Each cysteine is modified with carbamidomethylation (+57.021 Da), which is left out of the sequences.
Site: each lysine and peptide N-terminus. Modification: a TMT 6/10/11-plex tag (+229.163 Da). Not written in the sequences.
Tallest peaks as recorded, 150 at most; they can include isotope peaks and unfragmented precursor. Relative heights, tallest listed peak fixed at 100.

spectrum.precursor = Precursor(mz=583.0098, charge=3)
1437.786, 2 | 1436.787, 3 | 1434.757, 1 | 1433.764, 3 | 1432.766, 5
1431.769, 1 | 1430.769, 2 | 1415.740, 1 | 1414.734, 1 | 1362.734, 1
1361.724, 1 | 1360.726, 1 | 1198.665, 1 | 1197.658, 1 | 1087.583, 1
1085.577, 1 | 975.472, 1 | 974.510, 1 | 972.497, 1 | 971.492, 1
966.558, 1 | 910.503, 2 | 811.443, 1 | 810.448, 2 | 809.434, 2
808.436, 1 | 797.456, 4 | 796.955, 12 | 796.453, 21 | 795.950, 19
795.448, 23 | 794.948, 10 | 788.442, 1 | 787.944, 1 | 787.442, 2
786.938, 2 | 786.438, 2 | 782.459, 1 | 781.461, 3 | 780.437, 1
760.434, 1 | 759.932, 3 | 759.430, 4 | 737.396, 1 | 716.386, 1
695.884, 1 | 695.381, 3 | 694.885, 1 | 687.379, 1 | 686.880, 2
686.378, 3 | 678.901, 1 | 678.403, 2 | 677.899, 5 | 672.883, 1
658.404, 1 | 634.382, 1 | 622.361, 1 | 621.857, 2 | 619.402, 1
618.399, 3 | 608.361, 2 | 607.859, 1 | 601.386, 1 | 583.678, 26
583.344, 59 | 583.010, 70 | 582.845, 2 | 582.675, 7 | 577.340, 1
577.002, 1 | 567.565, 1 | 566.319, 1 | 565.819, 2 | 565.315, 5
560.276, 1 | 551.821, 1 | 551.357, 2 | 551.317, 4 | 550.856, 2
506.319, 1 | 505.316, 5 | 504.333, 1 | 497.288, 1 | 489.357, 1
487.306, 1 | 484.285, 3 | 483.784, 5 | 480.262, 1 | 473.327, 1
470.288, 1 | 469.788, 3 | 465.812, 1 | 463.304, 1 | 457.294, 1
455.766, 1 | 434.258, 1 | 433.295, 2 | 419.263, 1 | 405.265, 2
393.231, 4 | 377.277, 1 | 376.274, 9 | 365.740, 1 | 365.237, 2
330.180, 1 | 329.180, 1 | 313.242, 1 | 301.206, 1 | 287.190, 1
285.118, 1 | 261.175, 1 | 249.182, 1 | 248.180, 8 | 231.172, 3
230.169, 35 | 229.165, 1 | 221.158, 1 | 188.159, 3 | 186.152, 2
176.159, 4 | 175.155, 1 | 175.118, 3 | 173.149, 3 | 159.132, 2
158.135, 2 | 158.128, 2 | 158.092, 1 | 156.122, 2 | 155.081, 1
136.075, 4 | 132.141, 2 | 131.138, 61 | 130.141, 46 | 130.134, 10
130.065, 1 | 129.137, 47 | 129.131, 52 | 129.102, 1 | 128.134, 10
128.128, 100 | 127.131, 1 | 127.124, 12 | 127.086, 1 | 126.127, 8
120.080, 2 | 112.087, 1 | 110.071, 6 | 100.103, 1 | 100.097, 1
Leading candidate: YSKEYIEK - confident
Precursor error: -5.5 ppm; Bonds covered: 7 of 7; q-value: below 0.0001; Protein: Phosphatidylinositol 3-kinase regulatory subunit alpha (Pik3r1, P26450); Residues: 504-511; Protein's organism: Mus musculus
Fragment matches: y1 (376.274); y2 (505.316); y3 (618.399); y4 (781.461); y5 (910.503); y6^2 (634.382); y7^2 (677.899); b1 (393.231); b2 (480.262); b3^2 (419.263); b4 (966.558); b4^2 (483.784); b5^2 (565.315); b6^2 (621.857); b7^2 (686.378); y2-18 (487.306); a1 (365.237); precursor-18^3 (577.002); precursor^3 (583.010); internal SKEY (737.396); imm. Y (136.075); whole tag (230.169); reporter ion (126.127); reporter ion (127.124); reporter ion (127.131); reporter ion (128.128); reporter ion (128.134); reporter ion (129.131); reporter ion (129.137); reporter ion (130.134); reporter ion (130.141); reporter ion (131.138); reporter ion iso1 (132.141); whole tag iso1 (231.172); y1 iso1 (377.277); b4^2 iso1 (484.285); y2 iso1 (506.319); b5^2 iso1 (565.819); b5^2 iso2 (566.319); precursor-18^3 iso1 (577.340); precursor^3 iso1 (583.344); precursor^3 iso2 (583.678); y3 iso1 (619.402); b6^2 iso1 (622.361); y7^2 iso1 (678.403); y7^2 iso2 (678.901); b7^2 iso1 (686.880); b7^2 iso2 (687.379); y4 iso1 (782.459)

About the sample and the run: Organism of origin: Mus musculus. Conditions of this sample: material: CD4+ T cell blasts; extract: streptavidin affinity purification; mixed: p110δ-AviTag vs control pull-down, unstimulated vs TCR-stimulated. For digestion, trypsin was used. Recorded with HCD fragmentation (instrument: Q Exactive Plus).